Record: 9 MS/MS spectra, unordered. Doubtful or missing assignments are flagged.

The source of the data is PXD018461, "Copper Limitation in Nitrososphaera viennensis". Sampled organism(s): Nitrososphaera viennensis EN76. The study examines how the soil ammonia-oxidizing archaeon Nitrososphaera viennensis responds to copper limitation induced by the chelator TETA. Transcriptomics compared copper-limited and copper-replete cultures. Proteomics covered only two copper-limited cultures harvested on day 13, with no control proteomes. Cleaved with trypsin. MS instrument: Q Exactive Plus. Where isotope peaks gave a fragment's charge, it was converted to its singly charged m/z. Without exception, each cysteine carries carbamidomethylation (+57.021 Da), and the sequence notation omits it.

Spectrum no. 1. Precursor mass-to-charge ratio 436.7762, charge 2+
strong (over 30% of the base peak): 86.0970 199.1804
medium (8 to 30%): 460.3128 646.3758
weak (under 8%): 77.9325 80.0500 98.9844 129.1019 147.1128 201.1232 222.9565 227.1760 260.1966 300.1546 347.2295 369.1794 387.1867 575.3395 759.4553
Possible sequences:
  LIADLSLK - very high
Modified residues: none
Elemental formula: C40H73N9O12
Theoretical neutral mass: 871.5379 Da
Precursor error: -0.0 ppm
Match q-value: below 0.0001
Protein match: 6,7-dimethyl-8-ribityllumazine synthase (ribH, A0A060HIQ7)
Protein positions: 85-92
Organism: Nitrososphaera viennensis
Annotation: 86.0970 -> imm L/I | 199.1804 -> a(2) | 646.3758 -> y(6) | 460.3128 -> y(4) | 227.1760 -> b(2) | 147.1128 -> y(1) | 347.2295 -> y(3) | 387.1867 -> internal-ADLS | 260.1966 -> y(2) | 129.1019 -> y(1)-18 | 759.4553 -> y(7) | 575.3395 -> y(5) | 300.1546 -> internal-IAD | 201.1232 -> internal-LS

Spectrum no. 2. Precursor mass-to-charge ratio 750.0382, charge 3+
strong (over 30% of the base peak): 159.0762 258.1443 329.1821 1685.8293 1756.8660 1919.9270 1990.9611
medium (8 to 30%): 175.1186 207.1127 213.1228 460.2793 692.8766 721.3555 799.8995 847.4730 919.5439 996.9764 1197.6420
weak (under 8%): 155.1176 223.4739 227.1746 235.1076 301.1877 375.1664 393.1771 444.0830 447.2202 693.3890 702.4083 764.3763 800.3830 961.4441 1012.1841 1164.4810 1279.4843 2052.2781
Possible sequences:
  TGVAYASASQDYDSILFGARR - very high
Modified residues: none
Elemental formula: C98H150N28O33
Theoretical neutral mass: 2247.0920 Da
Precursor error: +0.3 ppm
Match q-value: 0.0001
Protein match: Flap endonuclease 1 (fen, A0A060HFX3)
Protein positions: 163-183
Organism: Nitrososphaera viennensis
Annotation: 1756.8660 -> y(16) | 258.1443 -> b(3) | 1685.8293 -> y(15) | 1919.9270 -> y(17) | 1990.9611 -> y(18) | 159.0762 -> b(2) | 329.1821 -> b(4) | 919.5439 -> y(8) | 175.1186 -> y(1) | 721.3555 -> b(8) | 1197.6420 -> y(10) | 207.1127 -> internal-AY-28 | 460.2793 -> y(8)^2+ | 799.8995 -> y(14)^2+ | 393.1771 -> internal-AYAS | 764.3763 -> y(13)^2+ | 235.1076 -> internal-AY | 301.1877 -> a(4) | 702.4083 -> y(6)-17 | 227.1746 -> internal-IL

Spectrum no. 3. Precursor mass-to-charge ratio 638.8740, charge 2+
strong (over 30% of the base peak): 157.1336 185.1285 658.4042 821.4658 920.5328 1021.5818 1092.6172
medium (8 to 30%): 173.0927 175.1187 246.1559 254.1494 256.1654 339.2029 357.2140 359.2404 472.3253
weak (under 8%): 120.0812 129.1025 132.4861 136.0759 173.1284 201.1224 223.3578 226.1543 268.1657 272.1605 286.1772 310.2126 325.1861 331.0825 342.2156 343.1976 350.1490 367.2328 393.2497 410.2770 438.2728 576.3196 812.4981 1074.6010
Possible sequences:
  ALATVYWLLAR - very high
Modified residues: none
Elemental formula: C62H97N15O14
Theoretical neutral mass: 1275.7339 Da
Precursor error: -0.4 ppm
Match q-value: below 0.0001
Protein match: Small ribosomal subunit protein uS2 (rps2p, A0A060HFP8)
Protein positions: 196-206
Organism: Nitrososphaera viennensis
Annotation: 821.4658 -> y(6) | 157.1336 -> a(2) | 185.1285 -> b(2) | 1092.6172 -> y(9) | 658.4042 -> y(5) | 1021.5818 -> y(8) | 920.5328 -> y(7) | 339.2029 -> b(4)-18 | 175.1187 -> y(1) | 256.1654 -> b(3) | 254.1494 -> internal-ATV-18 | 472.3253 -> y(4) | 246.1559 -> y(2) | 173.0927 -> internal-AT | 359.2404 -> y(3) | 357.2140 -> b(4) | 136.0759 -> imm Y | 173.1284 -> internal-TV-28 | 438.2728 -> b(5)-18 | 268.1657 -> internal-LAT-18 | 1074.6010 -> y(9)-18 | 350.1490 -> internal-YW | 201.1224 -> internal-TV | 286.1772 -> internal-LAT | 272.1605 -> internal-ATV | 342.2156 -> y(3)-17 | 576.3196 -> internal-YWLL

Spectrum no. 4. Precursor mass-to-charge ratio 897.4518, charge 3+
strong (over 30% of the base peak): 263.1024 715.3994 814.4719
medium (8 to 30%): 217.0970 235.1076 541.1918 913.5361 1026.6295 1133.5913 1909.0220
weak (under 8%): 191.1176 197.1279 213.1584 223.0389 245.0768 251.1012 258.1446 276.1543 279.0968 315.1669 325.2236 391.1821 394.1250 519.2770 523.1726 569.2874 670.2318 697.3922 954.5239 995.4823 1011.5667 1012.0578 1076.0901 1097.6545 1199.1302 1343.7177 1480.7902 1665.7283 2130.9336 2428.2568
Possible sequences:
  FDYDEISNILHDMAIVVPVKDEK - very high
Modified residues: none
Elemental formula: C121H188N28O39S
Theoretical neutral mass: 2689.3309 Da
Precursor error: +1.0 ppm
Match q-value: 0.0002
Protein match: Mannosyl-3-phosphoglycerate synthase (mngA, A0A060HDM7)
Protein positions: 44-66
Organism: Nitrososphaera viennensis
Annotation: 715.3994 -> y(6) | 263.1024 -> b(2) | 814.4719 -> y(7) | 235.1076 -> a(2) | 913.5361 -> y(8) | 541.1918 -> b(4) | 1026.6295 -> y(9) | 1343.7177 -> y(12) | 279.0968 -> internal-DY | 1480.7902 -> y(13) | 276.1543 -> y(2) | 2428.2568 -> y(21) | 394.1250 -> internal-DYD | 245.0768 -> internal-DE | 391.1821 -> y(3) | 251.1012 -> internal-DY-28 | 519.2770 -> y(4) | 258.1446 -> y(2)-18 | 523.1726 -> b(4)-18 | 325.2236 -> internal-PVK | 670.2318 -> b(5) | 954.5239 -> y(17)^2+ | 697.3922 -> y(6)-18 | 1097.6545 -> y(10) | 197.1279 -> internal-VP | 315.1669 -> internal-ISN | 213.1584 -> internal-IV

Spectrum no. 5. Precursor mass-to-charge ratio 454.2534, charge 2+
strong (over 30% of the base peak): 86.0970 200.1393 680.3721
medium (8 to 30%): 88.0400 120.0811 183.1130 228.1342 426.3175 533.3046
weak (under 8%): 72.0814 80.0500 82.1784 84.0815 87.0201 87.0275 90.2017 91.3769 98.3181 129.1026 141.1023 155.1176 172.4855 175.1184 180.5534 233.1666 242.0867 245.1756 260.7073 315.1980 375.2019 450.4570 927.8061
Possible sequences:
  NIFGITSR - moderate
Annotation: 200.1393 -> a(2) | 680.3721 -> y(6) | 86.0970 -> imm L/I | 533.3046 -> y(5) | 120.0811 -> imm F | 228.1342 -> b(2) | 175.1184 -> y(1) | 375.2019 -> b(3)

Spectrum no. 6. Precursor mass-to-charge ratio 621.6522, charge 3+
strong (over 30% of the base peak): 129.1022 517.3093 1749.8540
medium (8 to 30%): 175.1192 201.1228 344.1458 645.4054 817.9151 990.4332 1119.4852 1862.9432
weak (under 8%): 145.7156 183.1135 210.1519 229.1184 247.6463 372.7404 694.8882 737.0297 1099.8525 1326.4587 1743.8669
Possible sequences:
  LDDMPRFDEVKGATLR - very high
Modified residues: none
Elemental formula: C80H131N23O26S
Theoretical neutral mass: 1861.9356 Da
Precursor error: -0.5 ppm
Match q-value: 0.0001
Protein match: glycine--tRNA ligase (glyS, A0A060HNI3)
Protein positions: 252-267
Organism: Nitrososphaera viennensis
Annotation: 517.3093 -> y(5) | 1749.8540 -> y(15) | 645.4054 -> y(6) | 990.4332 -> b(8) | 1862.9432 -> parent | 175.1192 -> y(1) | 1119.4852 -> b(9) | 817.9151 -> y(14)^2+ | 344.1458 -> b(3) | 201.1228 -> a(2) | 694.8882 -> y(12)^2+ | 229.1184 -> b(2) | 372.7404 -> y(7)^2+

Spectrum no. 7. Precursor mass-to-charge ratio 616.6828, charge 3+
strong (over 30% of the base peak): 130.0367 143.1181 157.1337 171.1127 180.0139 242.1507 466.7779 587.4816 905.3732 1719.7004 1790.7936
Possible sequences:
  GLAIINDLETLNGIVHR - low
Annotation: 143.1181 -> a(2) | 171.1127 -> b(2) | 242.1507 -> b(3)

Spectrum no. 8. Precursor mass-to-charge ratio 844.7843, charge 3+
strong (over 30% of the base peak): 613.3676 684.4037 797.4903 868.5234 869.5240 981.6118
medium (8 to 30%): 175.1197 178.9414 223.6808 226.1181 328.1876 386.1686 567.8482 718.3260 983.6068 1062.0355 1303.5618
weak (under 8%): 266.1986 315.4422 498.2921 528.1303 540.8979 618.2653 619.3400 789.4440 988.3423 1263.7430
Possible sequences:
  NDELGHAGEVETSLVLAIAPELVR - high
Modified residues: none
Elemental formula: C110H182N30O38
Theoretical neutral mass: 2531.3231 Da
Precursor error: +3.1 ppm
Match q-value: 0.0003
Protein match: Putative creatinine amidohydrolase (NVIE_0897, A0A060HPF5)
Protein positions: 144-167
Organism: Nitrososphaera viennensis
Annotation: 797.4903 -> y(7) | 613.3676 -> y(5) | 981.6118 -> y(9) | 684.4037 -> y(6) | 869.5240 -> y(8) M+1 | 868.5234 -> y(8) | 175.1197 -> y(1) | 718.3260 -> b(14)-17^2+ | 618.2653 -> b(12)-17^2+

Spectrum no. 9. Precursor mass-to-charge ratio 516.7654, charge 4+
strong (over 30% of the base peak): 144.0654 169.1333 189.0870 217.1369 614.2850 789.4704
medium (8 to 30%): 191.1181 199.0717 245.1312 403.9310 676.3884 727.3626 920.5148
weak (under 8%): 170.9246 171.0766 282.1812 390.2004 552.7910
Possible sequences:
  DTAFDNGIKYVLLSHNEK - low
Annotation: 189.0870 -> a(2) | 614.2850 -> y(5) | 199.0717 -> b(2)-18 | 727.3626 -> y(6) | 390.2004 -> y(3)